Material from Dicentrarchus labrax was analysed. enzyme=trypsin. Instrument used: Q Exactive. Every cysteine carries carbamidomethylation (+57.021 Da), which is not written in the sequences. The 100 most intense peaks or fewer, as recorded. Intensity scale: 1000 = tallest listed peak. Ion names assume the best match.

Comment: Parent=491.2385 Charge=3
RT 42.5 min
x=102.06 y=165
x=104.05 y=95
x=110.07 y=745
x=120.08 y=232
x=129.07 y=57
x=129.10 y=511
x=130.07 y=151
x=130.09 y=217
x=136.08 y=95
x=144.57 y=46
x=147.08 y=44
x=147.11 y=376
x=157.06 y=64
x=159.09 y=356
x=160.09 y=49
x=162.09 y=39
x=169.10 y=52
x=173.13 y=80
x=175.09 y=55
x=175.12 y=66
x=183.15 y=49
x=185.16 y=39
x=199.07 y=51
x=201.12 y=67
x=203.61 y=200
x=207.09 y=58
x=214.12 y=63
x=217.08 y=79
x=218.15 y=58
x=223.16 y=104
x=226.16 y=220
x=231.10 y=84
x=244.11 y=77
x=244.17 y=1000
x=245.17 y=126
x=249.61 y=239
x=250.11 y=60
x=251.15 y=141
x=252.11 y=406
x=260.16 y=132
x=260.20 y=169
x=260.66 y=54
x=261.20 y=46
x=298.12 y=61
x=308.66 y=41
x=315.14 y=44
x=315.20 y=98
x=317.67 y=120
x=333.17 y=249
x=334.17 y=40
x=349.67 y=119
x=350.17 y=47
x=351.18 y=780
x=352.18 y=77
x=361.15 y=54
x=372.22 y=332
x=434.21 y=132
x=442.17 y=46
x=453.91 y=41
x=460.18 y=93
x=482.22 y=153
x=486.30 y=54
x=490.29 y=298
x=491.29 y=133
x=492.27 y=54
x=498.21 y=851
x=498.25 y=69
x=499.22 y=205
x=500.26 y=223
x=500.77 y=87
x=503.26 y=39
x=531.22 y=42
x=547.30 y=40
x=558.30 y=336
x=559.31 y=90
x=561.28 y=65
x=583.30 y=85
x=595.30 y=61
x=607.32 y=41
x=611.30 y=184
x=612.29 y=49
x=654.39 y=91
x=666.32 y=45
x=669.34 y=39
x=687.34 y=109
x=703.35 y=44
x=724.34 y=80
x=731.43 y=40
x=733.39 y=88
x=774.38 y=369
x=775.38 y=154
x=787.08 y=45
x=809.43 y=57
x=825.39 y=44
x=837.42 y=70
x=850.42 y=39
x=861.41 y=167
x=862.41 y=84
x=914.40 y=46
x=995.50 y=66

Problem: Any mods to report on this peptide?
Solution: Yes. Modification list: oxidation on M4.

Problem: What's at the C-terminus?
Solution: K = lysine.

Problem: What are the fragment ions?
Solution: 147.11 y1; 244.17 y2; 315.20 y3; 372.22 y4; 558.30 y5; 687.34 y6; 774.38 y7; 861.41 y8; 252.11 b2; 351.18 b3; 498.21 b4; 249.61 b4(2+); 611.30 b5; 349.67 b6(2+); 914.40 b8; 129.10 y1-H2O; 130.09 y1-NH3; 226.16 y2-H2O; 669.34 y6-H2O; 333.17 b3-H2O; 434.21 b4-CH4SO; 547.30 b5-CH4SO; 583.30 a5; 129.07 int. GA; 169.10 int. AP; 173.13 int. IS-CO; 199.07 int. SE-H2O; 201.12 int. IS; 214.12 int. NV; 217.08 int. SE; 244.11 int. WG; 315.14 int. WGA; 361.15 int. NVM(ox); 460.18 int. SEWG; 102.06 imm. E; 104.05 imm. M; 110.07 imm. H; 159.09 imm. W; 160.09 imm. W M+1; 245.17 y2 M+1; 250.11 b4(2+) M+1; 334.17 b3-H2O M+1; 350.17 b6(2+) M+1; 352.18 b3 M+1; 499.22 b4 M+1; 559.31 y5 M+1; 775.38 y7 M+1; 862.41 y8 M+1

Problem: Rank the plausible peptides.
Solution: HNVM(ox)ISSEWGAPK (secure)

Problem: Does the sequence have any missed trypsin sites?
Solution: Missed sites: 0.

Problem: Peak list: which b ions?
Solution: b2, b3, b4, b5, b6 and b8.